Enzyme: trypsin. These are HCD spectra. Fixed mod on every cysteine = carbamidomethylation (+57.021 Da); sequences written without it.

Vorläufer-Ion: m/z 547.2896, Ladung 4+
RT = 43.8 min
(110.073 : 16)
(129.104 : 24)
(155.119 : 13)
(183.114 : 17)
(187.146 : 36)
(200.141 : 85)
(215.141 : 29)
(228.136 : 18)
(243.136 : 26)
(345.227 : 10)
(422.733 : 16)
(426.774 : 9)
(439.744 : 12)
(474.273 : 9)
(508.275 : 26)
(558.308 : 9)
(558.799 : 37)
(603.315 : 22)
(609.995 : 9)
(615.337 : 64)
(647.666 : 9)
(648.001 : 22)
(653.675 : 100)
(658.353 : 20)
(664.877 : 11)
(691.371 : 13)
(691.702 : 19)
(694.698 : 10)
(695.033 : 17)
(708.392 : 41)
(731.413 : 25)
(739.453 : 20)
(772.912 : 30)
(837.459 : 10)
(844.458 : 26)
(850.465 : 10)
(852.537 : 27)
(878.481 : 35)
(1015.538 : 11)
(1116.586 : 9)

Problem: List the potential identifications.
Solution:
  NLDGNKESVITHFKEEIGR	very high

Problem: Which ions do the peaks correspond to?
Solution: 345.23 y3, 474.27 y4, 603.32 y5, 731.41 y6, 878.48 y7, 439.74 y7^2, 1015.54 y8, 508.28 y8^2, 1116.59 y9, 558.80 y9^2, 615.34 y10^2, 664.88 y11^2, 708.39 y12^2, 772.91 y13^2, 558.31 y14^3, 653.68 y17^3, 691.37 y18^3, 228.14 b2, 200.14 a2, 187.15 IT-CO internal, 215.14 IT internal, 243.14 EI internal, 110.07 imm(H), 691.70 y18^3 M+1

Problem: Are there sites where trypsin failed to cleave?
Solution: Cleavage did not occur after K6 and K14; the total is 2.

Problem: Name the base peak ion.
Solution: The peak at m/z 653.675 is assigned to y17^3, which represents the last 17 residues (DGNKESVITHFKEEIGR), charge 3+.

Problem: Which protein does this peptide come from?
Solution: Tax1-binding protein 1 (TAX1BP1, Q86VP1), residues 306 to 324.